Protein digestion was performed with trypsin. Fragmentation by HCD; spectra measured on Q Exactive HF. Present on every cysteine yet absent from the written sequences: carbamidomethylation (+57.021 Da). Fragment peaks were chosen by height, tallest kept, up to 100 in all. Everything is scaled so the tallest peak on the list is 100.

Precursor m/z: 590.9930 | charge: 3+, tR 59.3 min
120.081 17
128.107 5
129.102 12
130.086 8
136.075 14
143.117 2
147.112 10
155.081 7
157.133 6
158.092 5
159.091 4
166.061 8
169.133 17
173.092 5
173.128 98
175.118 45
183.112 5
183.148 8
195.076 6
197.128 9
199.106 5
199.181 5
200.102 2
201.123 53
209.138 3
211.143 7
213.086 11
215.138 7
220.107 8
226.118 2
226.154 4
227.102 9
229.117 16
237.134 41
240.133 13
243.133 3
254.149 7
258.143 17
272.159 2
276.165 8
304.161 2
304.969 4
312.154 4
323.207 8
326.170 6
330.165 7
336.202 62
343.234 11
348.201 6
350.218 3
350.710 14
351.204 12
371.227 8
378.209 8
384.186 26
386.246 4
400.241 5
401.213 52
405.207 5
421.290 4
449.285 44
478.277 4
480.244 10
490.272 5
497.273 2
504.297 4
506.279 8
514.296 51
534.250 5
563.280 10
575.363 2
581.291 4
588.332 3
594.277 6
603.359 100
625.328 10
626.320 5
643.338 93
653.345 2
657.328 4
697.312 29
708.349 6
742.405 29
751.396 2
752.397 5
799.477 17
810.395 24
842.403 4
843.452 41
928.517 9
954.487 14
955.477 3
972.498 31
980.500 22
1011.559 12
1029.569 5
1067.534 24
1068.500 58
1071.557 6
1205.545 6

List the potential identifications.
VHVLPGPVETVELPER, 99%

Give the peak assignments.
155.081,internal PG
158.092,y1-17
169.133,internal PV-28
173.128,internal TV-28
175.118,y1
183.112,internal TV-18
183.148,internal LP-28
197.128,internal PV
199.106,internal PE-28
201.123,internal TV
209.138,a2
211.143,internal LP
215.138,internal EL-28
227.102,internal PE
229.117,internal VE
237.134,b2
243.133,internal EL
254.149,internal GPV
304.161,y2
312.154,internal VET-18
326.170,internal PVE
330.165,internal VET
336.202,b3
350.218,internal HVL
350.710,b7^2
351.204,internal PGPV
384.186,y3-17
400.241,b8^2
401.213,y3
421.290,a4
449.285,b4
480.244,internal PGPVE
497.273,y4-17
506.279,b10-18^2
514.296,y4
575.363,a6
581.291,internal PGPVET
603.359,b6
625.328,y5-18
643.338,y5
742.405,y6
799.477,b8
843.452,y7
928.517,b9
954.487,y8-18
955.477,y8-17
972.498,y8
1011.559,b10-18
1029.569,b10
1071.557,y9

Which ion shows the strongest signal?
The ion b6 gives the peak at m/z 603.359; it corresponds to the first 6 residues (VHVLPG), charge 1+.

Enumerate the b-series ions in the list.
b2, b3, b4, b6, b7, b8, b9 and b10.

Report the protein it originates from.
Protein arginine N-methyltransferase 6 (Prmt6, Q6NZB1), residues 136 to 151.

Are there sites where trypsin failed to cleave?
Zero missed sites.